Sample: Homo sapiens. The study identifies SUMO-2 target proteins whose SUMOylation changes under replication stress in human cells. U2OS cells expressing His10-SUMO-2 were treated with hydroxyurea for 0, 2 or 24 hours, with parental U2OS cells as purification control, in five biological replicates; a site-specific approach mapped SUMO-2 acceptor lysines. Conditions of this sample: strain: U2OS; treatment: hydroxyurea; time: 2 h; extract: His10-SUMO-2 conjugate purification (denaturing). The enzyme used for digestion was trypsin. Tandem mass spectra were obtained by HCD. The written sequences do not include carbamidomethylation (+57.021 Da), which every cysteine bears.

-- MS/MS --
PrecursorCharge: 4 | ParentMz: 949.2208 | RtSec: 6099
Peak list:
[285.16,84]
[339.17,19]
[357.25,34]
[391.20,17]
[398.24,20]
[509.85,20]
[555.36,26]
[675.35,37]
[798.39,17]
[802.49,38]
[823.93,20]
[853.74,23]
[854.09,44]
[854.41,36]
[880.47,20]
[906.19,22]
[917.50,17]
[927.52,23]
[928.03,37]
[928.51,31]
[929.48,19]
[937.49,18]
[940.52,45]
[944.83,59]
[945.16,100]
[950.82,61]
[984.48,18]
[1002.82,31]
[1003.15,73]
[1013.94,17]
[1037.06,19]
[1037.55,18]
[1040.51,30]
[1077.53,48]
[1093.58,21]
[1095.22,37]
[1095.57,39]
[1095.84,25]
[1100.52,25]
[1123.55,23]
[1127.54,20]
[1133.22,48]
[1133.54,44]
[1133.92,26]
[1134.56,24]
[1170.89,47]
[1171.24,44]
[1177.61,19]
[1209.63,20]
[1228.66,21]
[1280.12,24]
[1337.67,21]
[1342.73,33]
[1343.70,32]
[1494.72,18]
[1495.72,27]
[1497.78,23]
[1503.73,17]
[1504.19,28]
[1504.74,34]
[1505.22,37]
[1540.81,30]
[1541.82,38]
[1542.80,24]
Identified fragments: 802.49 [y7] | 917.50 [y8] | 1077.53 [y9] | 1494.72 [y13] | 798.39 [y14++] | 1280.12 [y21++] | 853.74 [y21+++] | 1503.73 [y25++] | 1002.82 [y25+++] | 1040.51 [y26+++] | 285.16 [b2] | 398.24 [b3] | 675.35 [b5] | 391.20 [internal LNY] | 1003.15 [y25+++ 13C] | 1495.72 [y13 13C]
Sequence: [Carbamyl]-LQLNYLGNYIPRFWTFETGCTVCDEGLRSLK
Est. probability: 90%
Modifications: carbamylation on the N-terminus | Elemental formula: C170H257N45O50S2 | Calculated monoisotopic mass: 3792.8392 Da | From protein: Procollagen-lysine,2-oxoglutarate 5-dioxygenase 1 (PLOD1, Q02809) | Residues: 248-278 | Observed mass: 3792.854 Da | Order not shown by the fragments: L1-Q2, N4-Y5, G7-I10, P11-E17, G19-V22, E25-K31